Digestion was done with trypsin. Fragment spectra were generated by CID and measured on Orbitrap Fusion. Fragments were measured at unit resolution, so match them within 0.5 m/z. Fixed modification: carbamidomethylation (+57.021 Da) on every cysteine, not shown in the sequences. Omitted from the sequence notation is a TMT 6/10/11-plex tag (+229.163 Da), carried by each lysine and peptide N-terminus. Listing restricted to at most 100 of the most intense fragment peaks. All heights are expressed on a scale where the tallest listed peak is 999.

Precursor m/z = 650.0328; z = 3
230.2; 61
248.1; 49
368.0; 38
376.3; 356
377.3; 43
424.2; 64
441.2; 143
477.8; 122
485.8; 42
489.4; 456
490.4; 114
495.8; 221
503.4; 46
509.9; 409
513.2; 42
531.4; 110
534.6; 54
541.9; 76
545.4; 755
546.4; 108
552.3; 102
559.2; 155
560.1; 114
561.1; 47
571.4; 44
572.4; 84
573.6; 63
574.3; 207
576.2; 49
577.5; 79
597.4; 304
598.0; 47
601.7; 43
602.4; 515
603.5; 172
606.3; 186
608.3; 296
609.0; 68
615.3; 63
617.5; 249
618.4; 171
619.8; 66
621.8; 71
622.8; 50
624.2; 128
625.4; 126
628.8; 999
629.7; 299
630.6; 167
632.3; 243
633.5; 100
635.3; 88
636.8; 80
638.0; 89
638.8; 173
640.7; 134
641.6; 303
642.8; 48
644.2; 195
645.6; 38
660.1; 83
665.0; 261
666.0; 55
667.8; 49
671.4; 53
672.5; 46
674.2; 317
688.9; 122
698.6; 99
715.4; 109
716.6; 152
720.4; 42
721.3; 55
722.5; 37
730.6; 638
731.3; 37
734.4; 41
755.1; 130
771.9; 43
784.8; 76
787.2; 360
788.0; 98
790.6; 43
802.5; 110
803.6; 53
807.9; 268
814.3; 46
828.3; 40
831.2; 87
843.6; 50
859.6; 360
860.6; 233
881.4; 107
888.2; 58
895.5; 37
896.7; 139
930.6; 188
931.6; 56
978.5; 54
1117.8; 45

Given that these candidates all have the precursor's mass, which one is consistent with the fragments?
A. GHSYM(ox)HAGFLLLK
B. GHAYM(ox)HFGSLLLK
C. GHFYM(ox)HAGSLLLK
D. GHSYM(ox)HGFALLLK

C
Matches among the b and y ions: 12 for A, 19 for B, 24 for C and 12 for D.

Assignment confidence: very high
Marked peaks:
m/z 545.4: b7^2
m/z 730.6: b11^2
m/z 602.4: y3
m/z 489.4: y2
m/z 509.9: b6^2
m/z 787.2: b12^2
m/z 859.6: y6
m/z 376.3: y1
m/z 674.2: b10^2
m/z 608.3: b9-H2O^2 or y9^2
m/z 665.0: b10-H2O^2
m/z 617.5: b9^2
m/z 860.6: y6 M+1
m/z 644.2: precursor-H2O^3
m/z 930.6: y7
m/z 603.5: y3 M+1
m/z 441.2: b5^2
m/z 490.4: y2 M+1
m/z 802.5: y5
m/z 715.4: y4
m/z 881.4: b5
m/z 424.2: b2
m/z 931.6: y7 M+1
m/z 534.6: y8^2
m/z 803.6: y5 M+1
m/z 571.4: b3
m/z 377.3: y1 M+1
m/z 734.4: b4